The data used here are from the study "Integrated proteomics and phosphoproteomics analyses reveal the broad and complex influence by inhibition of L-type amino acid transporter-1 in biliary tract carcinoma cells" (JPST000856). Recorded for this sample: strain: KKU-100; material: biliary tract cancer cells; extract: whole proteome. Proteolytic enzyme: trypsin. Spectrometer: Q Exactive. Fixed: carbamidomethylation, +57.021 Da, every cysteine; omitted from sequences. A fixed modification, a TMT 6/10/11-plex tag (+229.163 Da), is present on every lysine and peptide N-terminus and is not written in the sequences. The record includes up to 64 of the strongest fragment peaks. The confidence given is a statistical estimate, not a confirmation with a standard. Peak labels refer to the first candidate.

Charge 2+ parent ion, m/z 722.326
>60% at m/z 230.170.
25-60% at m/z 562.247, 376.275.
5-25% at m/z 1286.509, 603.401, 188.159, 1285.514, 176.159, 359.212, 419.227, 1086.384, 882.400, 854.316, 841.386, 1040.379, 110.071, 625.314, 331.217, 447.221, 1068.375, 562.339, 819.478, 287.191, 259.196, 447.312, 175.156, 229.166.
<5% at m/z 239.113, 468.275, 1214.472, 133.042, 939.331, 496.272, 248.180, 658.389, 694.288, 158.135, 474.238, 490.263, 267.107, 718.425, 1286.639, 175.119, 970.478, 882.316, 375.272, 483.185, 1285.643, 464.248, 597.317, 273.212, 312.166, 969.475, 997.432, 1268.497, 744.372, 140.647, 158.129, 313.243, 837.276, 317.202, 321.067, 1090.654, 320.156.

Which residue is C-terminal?
K, that is, lysine.

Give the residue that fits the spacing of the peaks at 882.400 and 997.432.
Gap of 115.032 observed, consistent with residue mass 115.027 for aspartate (D).

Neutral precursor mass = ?
1442.637 Da, from (m/z − 1.00728) × 2.

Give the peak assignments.
376.275 y1; 562.339 y3; 882.400 y5; 997.432 y6; 287.191 b1; 447.221 b2; 562.247 b3; 882.316 b5; 939.331 b6; 1068.375 b7; 259.196 a1; 419.227 a2; 854.316 a5; 1040.379 a7; 133.042 immonium C(cam); 230.170 cleaved tag

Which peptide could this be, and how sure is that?
GCDCCGEK (confident)